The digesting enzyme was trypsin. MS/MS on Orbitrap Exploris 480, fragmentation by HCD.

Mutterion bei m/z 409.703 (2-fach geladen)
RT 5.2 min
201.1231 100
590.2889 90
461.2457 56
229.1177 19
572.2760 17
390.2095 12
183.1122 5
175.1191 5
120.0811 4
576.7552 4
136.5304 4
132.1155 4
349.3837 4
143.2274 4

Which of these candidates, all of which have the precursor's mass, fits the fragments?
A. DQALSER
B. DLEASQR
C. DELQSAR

The answer is B. Ion matches (b and y): 1 for A, 5 for B and 2 for C.

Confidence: firm
Identified fragments:
* 175.12 = y1
* 201.12 = a2
* 229.12 = b2
* 390.21 = y3
* 461.25 = y4
* 572.28 = y5-H2O
* 590.29 = y5